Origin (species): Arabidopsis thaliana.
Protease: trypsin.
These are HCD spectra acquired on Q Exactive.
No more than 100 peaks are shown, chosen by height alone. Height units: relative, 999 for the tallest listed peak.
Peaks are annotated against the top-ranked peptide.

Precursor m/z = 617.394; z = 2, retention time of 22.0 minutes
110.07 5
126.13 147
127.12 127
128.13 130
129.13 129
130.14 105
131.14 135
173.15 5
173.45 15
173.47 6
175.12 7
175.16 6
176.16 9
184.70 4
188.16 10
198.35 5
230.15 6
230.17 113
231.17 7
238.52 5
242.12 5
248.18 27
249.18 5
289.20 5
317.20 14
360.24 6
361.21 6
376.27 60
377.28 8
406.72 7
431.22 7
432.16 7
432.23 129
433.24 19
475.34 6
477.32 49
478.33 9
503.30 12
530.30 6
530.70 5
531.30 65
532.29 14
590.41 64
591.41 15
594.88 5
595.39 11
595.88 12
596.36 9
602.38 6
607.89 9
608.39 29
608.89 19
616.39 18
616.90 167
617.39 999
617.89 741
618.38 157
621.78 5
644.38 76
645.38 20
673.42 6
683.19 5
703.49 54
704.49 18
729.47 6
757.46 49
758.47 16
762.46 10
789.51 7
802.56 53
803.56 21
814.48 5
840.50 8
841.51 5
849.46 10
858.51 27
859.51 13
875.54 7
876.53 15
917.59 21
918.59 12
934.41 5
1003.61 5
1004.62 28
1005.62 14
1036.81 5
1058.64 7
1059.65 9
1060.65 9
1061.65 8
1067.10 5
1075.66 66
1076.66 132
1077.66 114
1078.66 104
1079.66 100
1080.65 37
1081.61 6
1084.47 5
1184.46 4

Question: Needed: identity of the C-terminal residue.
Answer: Lysine, K.

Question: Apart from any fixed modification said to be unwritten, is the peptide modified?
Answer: Yes, the peptide is modified: a TMT 6/10/11-plex tag on the N-terminus and a TMT 6/10/11-plex tag on K7.

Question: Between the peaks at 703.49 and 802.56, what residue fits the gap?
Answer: gap=99.07; residue=valine (V); residue mass=99.07

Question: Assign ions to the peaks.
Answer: y1 = 376.27 | y2 = 477.32 | y3 = 590.41 | y4 = 703.49 | y5 = 802.56 | y6 = 917.59 | b1 = 317.20 | b2 = 432.23 | b3 = 531.30 | b4 = 644.38 | b5 = 757.46 | b6 = 858.51 | b6-H2O = 840.50 | a1 = 289.20 | a3 = 503.30 | a4 = 616.39 | a5 = 729.47 | parent-H2O^2 = 608.39 | parent^2 = 617.39 | cleaved tag = 230.17 | reporter = 126.13 | reporter = 127.12 | reporter = 128.13 | reporter = 129.13 | reporter = 130.14 | reporter = 131.14 | cleaved tag 13C = 231.17 | y1 13C = 377.28 | b2 13C = 433.24 | y2 13C = 478.33 | b3 13C = 532.29 | y3 13C = 591.41 | parent-H2O^2 13C = 608.89 | parent^2 13C = 617.89 | b4 13C = 645.38 | y4 13C = 704.49 | y5 13C = 803.56 | b6 13C = 859.51 | y6 13C = 918.59

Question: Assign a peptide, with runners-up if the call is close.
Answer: (+229.16)-SDVILTK(+229.16)
How sure: 99%

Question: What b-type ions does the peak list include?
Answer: b1, b2, b3, b4, b5 and b6.

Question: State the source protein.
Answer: Patellin-1 (PATL1, Q56WK6), residues 255 to 261 (not unique: other genes encoding it, 3).